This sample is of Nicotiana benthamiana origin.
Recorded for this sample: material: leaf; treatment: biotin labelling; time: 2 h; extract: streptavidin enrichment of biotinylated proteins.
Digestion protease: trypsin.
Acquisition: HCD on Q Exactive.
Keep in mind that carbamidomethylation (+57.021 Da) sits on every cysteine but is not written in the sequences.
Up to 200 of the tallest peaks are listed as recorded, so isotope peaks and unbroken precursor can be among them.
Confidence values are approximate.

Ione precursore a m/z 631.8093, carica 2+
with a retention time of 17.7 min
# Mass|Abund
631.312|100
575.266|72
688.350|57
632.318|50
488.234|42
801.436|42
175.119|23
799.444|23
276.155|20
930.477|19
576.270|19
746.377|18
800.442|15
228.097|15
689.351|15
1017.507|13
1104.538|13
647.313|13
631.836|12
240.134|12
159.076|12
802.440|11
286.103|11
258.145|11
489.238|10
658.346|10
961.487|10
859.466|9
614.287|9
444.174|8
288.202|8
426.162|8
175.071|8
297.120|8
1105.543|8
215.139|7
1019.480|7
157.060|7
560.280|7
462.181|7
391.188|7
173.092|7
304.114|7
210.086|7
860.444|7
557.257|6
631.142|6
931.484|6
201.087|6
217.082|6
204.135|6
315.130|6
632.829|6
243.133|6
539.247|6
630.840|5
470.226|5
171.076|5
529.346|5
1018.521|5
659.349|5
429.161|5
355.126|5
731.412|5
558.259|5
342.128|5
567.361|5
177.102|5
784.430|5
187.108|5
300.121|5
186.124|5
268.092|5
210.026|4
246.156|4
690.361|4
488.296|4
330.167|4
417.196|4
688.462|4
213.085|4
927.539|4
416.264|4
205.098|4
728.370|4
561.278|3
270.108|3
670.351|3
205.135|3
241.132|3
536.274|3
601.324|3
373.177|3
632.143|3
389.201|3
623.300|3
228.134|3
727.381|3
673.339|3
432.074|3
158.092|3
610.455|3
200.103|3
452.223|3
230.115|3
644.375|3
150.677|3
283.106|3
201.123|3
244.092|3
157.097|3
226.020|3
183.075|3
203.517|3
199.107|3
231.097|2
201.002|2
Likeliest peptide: ASSSEIISPDEK
Est. probability: 99%
Calculated mass: 1261.6038 Da; Precursor mass error: +0.2 ppm; Intensity explained: 47%; Cleavages seen: 8 of 11; Observed mass: 1261.604 Da
Interpreted peaks: 157.060 is internal SS-H2O | 159.076 is b2 | 175.071 is internal SS | 201.123 is internal IS | 213.085 is internal PD | 215.139 is internal EI-CO | 217.082 is internal SE | 228.097 is b3-H2O | 243.133 is internal EI | 258.145 is y2-H2O | 276.155 is y2 | 286.103 is internal SSE-H2O | 300.121 is internal SPD | 304.114 is internal SSE | 315.130 is b4-H2O | 330.167 is internal SEI | 342.128 is internal PDE | 417.196 is internal SSEI | 429.161 is internal SPDE | 444.174 is b5-H2O | 462.181 is b5 | 470.226 is y4-H2O | 488.234 is y4 | 489.238 is y4 M+1 | 557.257 is b6-H2O | 558.259 is b6-H2O M+1 | 575.266 is b6 | 576.270 is b6 M+1 | 623.300 is prec-NH3++ | 688.350 is b7 | 689.351 is b7 M+1 | 690.361 is b7 M+2 | 801.436 is y7 | 802.440 is y7 M+1 | 930.477 is y8 | 931.484 is y8 M+1 | 1017.507 is y9 | 1104.538 is y10 | 1105.543 is y10 M+1